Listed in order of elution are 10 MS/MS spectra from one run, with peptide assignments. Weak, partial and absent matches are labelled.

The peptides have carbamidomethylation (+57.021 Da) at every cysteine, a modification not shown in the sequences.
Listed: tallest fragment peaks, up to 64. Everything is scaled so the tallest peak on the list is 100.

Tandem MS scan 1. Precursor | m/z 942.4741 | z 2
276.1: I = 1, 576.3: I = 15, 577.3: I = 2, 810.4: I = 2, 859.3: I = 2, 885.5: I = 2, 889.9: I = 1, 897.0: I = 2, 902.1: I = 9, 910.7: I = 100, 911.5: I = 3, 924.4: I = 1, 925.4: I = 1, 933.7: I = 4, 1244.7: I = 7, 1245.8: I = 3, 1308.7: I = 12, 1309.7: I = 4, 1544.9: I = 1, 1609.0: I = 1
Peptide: AIPNM(ox)NVIRPADGNETR
ID confidence: 0.60
Identified fragments:
576.3	y5
1308.7	b12
1309.7	b12 13C
933.7	precursor-H2O++
577.3	y5 13C
276.1	y2

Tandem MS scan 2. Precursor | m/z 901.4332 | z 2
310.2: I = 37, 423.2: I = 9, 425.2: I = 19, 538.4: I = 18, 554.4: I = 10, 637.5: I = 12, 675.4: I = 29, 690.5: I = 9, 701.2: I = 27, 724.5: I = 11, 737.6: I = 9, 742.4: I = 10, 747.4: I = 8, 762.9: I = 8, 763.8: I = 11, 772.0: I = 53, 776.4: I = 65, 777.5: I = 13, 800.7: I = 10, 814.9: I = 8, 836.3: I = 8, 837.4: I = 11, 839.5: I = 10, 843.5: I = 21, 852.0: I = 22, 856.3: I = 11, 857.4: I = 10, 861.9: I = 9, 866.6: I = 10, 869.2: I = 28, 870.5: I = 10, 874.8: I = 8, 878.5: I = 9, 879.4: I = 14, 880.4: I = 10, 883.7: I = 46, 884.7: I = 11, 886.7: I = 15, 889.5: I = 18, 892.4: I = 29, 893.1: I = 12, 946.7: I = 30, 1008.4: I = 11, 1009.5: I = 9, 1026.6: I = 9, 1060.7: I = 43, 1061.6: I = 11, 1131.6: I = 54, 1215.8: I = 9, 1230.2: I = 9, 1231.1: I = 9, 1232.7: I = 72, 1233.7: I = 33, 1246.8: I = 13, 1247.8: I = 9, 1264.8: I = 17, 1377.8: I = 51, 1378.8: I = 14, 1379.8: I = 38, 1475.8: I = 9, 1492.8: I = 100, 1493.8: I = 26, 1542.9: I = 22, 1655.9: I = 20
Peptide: VCYFTANGITHIDYK
ID confidence: 0.99
Mods: only the fixed ones
Taxon: Staphylococcus aureus
Identified fragments:
1492.8	b13
1232.7	y11
776.4	y6
1131.6	y10
772.0	y13++
1377.8	b12
1060.7	y9
1379.8	y12
310.2	y2
1233.7	y11 13C
946.7	y8
892.4	precursor-H2O++
675.4	y5
1493.8	b13 13C
852.0	y14++
1542.9	y13
1655.9	b14
425.2	y3
538.4	y4
889.5	y7
1264.8	b11
1378.8	b12 13C
777.5	y6 13C
1061.6	y9 13C
724.5	b6-H2O
742.4	b6
839.5	b7-NH3
1475.8	b13-NH3
1026.6	b9
690.5	y12++
423.2	b3

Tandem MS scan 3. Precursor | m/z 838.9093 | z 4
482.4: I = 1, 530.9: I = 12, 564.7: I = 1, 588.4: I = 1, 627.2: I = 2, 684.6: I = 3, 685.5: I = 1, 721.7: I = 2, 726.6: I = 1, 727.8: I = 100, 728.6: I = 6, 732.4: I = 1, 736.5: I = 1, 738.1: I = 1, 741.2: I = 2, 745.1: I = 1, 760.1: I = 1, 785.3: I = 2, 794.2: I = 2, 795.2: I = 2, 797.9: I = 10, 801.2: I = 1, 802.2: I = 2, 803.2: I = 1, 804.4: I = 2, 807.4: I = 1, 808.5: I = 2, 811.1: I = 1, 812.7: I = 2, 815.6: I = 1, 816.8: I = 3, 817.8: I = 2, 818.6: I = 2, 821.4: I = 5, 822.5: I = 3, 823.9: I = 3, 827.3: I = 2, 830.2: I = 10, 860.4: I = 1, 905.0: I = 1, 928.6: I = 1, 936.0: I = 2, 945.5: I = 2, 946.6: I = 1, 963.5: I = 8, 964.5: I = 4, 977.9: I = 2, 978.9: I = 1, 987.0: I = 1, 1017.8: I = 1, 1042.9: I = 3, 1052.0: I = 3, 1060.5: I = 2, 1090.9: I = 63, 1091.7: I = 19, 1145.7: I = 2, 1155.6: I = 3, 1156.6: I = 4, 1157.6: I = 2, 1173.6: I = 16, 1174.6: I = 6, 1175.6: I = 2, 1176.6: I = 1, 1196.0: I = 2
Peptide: ISEAM(ox)DANDPIPEM(ox)YYLDVASPGAERPIKK
ID confidence: 0.90
Mods: oxidation on M5 and oxidation on M14
Taxon: Staphylococcus aureus
Identified fragments:
727.8	y19+++
1090.9	y19++
1173.6	b11
530.9	b10++
963.5	b9
1174.6	b11 13C
1156.6	b11-NH3
964.5	b9 13C
1155.6	b11-H2O
684.6	y13++
1157.6	b11-NH3 13C

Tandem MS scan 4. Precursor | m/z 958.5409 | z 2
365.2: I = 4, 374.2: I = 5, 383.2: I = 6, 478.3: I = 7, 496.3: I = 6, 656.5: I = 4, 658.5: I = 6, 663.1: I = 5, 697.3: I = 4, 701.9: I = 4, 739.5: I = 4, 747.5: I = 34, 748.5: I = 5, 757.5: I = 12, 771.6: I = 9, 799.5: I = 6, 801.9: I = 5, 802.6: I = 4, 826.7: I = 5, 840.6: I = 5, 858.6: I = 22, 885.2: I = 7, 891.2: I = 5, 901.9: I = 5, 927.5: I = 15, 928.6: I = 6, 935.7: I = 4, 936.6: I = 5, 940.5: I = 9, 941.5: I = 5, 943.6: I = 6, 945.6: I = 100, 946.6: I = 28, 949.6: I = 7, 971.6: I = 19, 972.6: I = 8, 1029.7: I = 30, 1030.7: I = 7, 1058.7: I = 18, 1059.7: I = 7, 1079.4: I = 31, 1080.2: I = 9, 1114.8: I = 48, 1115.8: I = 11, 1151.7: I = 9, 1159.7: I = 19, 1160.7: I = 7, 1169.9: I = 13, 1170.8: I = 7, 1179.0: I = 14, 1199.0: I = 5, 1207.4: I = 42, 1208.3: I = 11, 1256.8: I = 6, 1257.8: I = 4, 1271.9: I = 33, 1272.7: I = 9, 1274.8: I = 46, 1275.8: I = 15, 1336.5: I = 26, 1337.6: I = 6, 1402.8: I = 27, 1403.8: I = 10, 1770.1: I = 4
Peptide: ISLSIKDTLPTPFENIK
ID confidence: 0.99
Mods: none
Taxon: Staphylococcus aureus
Identified fragments:
945.6	y8
1274.8	y11
747.5	y6
946.6	y8 13C
1402.8	y12
858.6	b8
971.6	b9
1159.7	y10
1058.7	y9
927.5	y8-H2O
1275.8	y11 13C
1169.9	b11
757.5	b7
1403.8	y12 13C
1151.7	b11-H2O
972.6	b9 13C
1160.7	y10 13C
1170.8	b11 13C
949.6	precursor-H2O++
1059.7	y9 13C
383.2	b4-H2O
943.6	a9
496.3	b5-H2O
1256.8	y11-H2O
840.6	b8-H2O
748.5	y6 13C
374.2	y3
739.5	b7-H2O
701.9	y12++
1770.1	b16

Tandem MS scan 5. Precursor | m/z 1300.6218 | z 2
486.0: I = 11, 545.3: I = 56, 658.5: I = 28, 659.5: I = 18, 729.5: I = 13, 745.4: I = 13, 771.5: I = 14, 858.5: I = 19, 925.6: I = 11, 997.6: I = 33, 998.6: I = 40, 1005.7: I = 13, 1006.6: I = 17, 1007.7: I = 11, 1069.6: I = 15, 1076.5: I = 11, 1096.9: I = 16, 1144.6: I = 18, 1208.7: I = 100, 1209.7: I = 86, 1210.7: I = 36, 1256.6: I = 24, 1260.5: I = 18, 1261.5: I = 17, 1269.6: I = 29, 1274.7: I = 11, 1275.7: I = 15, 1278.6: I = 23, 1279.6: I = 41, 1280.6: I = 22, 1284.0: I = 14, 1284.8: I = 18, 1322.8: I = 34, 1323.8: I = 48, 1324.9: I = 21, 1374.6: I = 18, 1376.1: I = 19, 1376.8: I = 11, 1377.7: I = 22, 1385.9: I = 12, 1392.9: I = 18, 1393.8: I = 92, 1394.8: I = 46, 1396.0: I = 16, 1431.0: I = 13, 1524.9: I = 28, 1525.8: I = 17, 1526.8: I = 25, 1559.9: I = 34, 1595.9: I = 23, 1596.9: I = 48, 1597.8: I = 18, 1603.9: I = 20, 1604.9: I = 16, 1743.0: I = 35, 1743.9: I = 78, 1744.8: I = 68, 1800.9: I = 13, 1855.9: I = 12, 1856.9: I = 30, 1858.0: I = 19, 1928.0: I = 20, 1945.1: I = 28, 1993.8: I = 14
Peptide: SM(ox)ADNPIIFAMANPNPEIIPDDAK
ID confidence: 0.90
Mods: oxidation on M2
Taxon: Staphylococcus aureus
Identified fragments:
1208.7	y11
1393.8	y13
1209.7	y11 13C
545.3	y5
1394.8	y13 13C
1743.0	y16
1322.8	y12
997.6	y9
658.5	y6
1524.9	y14
1595.9	y15
1278.6	b12
1603.9	b15
858.5	b8
1392.9	b13
1525.8	y14 13C
1604.9	b15 13C
771.5	y7
745.4	b7
1005.7	b9
1855.9	y17
1076.5	b10
1376.8	y13-NH3

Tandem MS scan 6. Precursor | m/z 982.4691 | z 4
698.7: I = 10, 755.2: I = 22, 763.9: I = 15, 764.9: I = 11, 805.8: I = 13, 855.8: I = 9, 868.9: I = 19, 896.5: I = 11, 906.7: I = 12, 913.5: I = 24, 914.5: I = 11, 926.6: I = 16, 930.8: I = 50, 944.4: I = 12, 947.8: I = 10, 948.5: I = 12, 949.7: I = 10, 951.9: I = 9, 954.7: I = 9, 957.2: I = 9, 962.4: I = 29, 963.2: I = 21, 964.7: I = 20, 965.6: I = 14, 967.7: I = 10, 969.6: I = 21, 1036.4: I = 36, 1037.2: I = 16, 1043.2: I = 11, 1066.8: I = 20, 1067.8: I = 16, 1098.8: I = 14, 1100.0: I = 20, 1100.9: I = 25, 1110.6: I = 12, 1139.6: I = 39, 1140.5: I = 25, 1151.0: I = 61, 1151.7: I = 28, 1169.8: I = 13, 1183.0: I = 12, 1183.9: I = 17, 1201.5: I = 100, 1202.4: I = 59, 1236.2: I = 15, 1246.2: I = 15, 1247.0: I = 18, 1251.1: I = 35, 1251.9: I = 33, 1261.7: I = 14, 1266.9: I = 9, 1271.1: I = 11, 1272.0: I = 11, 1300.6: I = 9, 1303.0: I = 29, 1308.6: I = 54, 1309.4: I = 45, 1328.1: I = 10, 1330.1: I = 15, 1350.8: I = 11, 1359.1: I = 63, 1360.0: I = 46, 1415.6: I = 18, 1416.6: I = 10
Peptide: IKNENANAATALTDVTTQFVTIFESM(ox)DNEYM(ox)KER
ID confidence: 0.90
Mods: oxidation on M26 and oxidation on M31
Identified fragments:
1201.5	y19++
1151.0	y18++
1308.6	y21++
1100.0	y17++
926.6	b9
763.9	b15++

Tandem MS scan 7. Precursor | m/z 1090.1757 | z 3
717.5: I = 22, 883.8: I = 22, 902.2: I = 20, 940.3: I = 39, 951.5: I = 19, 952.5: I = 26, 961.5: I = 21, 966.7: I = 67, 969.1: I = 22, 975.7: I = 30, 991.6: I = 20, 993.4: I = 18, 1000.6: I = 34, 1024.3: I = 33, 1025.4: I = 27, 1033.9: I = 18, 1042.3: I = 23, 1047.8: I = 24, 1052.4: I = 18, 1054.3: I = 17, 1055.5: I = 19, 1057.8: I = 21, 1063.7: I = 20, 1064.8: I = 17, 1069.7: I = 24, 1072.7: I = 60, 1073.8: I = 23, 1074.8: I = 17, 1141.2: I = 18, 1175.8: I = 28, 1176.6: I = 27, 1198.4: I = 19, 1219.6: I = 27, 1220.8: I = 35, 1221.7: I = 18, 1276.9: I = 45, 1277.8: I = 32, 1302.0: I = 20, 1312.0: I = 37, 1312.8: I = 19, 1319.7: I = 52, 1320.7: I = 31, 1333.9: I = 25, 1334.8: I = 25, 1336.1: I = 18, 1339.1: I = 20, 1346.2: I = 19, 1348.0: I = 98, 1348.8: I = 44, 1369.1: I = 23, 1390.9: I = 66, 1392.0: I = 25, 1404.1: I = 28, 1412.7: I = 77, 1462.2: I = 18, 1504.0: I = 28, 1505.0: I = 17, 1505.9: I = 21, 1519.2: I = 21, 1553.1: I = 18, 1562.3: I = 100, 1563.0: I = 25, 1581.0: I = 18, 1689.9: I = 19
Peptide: AFNEDDETKAVVM(ox)IGEIGGTAEEEAAEWIK
ID confidence: 0.99
Mods: oxidation on M13
Taxon: Staphylococcus aureus
Identified fragments:
1348.0	b26++
1390.9	y13
1319.7	b12
1276.9	y11
940.3	b17++
1220.8	b11
1277.8	y11 13C
1320.7	b12 13C
975.7	y8
1175.8	y10
1504.0	y14
1392.0	y13 13C
1334.8	y12 13C
1333.9	y12
1047.8	b20++
717.5	y6
883.8	b16++
902.2	y17++
1689.9	y16
1553.1	b29-H2O++
1221.7	b11 13C
1505.0	y14 13C

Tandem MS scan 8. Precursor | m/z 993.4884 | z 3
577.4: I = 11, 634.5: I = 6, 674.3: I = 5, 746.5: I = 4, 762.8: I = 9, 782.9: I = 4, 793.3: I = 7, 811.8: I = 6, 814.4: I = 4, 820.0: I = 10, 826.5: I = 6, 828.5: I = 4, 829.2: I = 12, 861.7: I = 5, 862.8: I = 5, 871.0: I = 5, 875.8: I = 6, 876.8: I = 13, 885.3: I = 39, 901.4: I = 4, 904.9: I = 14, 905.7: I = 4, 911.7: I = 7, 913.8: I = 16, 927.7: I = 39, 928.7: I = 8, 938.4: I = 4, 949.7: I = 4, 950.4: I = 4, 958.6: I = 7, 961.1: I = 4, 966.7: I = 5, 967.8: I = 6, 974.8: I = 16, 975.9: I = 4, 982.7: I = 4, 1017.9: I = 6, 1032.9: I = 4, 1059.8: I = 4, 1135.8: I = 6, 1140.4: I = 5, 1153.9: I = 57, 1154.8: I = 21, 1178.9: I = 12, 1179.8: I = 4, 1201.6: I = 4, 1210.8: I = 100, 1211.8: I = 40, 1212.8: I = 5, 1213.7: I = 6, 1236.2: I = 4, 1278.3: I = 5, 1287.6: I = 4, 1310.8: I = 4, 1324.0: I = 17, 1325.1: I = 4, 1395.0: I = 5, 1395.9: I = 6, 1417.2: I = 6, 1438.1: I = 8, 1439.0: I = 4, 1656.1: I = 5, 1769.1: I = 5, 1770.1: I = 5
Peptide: VLKEM(ox)EDLGFTDFNLGPEPEFFLFK
ID confidence: 0.99
Mods: oxidation on M5
Identified fragments:
1210.8	y10
1153.9	y9
1211.8	y10 13C
927.7	y7
885.3	b15++
1154.8	y9 13C
1324.0	y11
974.8	b8 or y16++
913.8	b16++
904.9	b16-H2O++
1178.9	b10
577.4	y9++
762.8	b13-H2O++
928.7	y7 13C
1438.1	y12
793.3	y13++
1417.2	b24++
1135.8	y9-H2O
1769.1	b15
1656.1	b14
1395.0	b12
1770.1	b15 13C
861.7	b7
1179.8	b10 13C
1325.1	y11 13C
1439.0	y12 13C
901.4	y15++
746.5	b6
1059.8	y18++

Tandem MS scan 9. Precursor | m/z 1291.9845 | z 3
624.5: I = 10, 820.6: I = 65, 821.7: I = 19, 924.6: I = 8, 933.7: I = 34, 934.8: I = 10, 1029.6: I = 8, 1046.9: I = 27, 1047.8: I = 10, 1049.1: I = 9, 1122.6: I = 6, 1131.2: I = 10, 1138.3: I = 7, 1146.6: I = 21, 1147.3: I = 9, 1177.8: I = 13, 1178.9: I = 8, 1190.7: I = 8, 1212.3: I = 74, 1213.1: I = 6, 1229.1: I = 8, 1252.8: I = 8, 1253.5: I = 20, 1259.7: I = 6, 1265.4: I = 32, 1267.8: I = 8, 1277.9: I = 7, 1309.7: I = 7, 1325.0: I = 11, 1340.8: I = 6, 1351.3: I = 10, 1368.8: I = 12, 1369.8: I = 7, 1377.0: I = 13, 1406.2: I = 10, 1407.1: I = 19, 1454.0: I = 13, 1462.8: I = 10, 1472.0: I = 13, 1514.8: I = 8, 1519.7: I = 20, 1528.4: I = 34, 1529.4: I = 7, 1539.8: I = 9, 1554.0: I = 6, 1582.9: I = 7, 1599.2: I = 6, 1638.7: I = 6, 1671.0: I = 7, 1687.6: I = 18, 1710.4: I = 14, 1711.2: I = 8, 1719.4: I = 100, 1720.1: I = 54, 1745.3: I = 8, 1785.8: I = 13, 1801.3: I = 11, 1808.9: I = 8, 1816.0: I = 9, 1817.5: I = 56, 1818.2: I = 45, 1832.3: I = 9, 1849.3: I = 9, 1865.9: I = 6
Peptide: QLPVPMM(ox)NIVNGGSHSDAPIAFQEFMILPVGATTFK
ID confidence: 0.40
Runners-up: QLPVPM(ox)MNIVNGGSHSDAPIAFQEFMILPVGATTFK (0.40); QLPVPMMNIVNGGSHSDAPIAFQEFM(ox)ILPVGATTFK (0.10)
The peaks do not settle the modification site.
Taxon: Staphylococcus aureus
Identified fragments for the leading candidate:
820.6	y8
933.7	y9
1046.9	y10
1146.6	y32+++
821.7	y8 13C
1454.0	y13
1177.8	y11
1325.0	y12
624.5	y6
934.8	y9 13C
1047.8	y10 13C
1147.3	b22++
1178.9	y11 13C
1138.3	b22-H2O++

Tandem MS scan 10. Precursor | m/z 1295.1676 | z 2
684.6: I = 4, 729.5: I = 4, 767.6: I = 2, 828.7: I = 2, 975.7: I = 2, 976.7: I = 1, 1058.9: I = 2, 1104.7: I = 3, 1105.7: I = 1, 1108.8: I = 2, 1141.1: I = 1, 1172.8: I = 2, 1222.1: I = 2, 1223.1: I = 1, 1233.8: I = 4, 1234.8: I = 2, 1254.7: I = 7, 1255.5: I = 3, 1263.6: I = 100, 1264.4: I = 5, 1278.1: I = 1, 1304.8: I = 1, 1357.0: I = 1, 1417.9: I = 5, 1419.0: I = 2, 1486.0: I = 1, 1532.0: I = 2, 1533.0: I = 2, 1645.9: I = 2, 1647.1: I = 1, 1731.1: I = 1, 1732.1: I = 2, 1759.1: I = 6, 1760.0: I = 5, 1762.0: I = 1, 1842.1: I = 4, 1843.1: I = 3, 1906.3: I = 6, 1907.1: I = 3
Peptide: SGRDALEVFEEAINNIM(ox)PVLEVK
ID confidence: 0.99
Mods: oxidation on M17
Taxon: Staphylococcus aureus
Identified fragments:
1906.3	b17
1759.1	b16
1760.0	b16 13C
1417.9	b13
684.6	y6
1233.8	b11
729.5	b7
1104.7	b10
1907.1	b17 13C
1532.0	b14
1172.8	y10
828.7	b8
1419.0	b13 13C
1645.9	b15
1234.8	b11 13C
975.7	b9
1533.0	b14 13C
1105.7	b10 13C
1647.1	b15 13C
1304.8	b12
976.7	b9 13C

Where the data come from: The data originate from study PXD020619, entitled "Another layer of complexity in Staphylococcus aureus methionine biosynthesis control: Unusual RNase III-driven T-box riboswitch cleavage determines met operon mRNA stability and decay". Species sampled: Staphylococcus aureus subsp. aureus str. Newman. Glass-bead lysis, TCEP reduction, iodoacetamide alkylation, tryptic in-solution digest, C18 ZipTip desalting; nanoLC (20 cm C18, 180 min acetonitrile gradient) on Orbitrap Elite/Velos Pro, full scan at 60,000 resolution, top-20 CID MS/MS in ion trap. Sample details: strain: Newman; material: cells; medium: chemically defined medium without methionine; treatment: methionine addition after methionine deprivation; dose: 10 mM methionine; time: 60 min after methionine addition; method: Orbitrap Elite, label-free. Enzyme: trypsin. Fragmentation | CID. The fragment scans are low resolution (about ±0.5 m/z).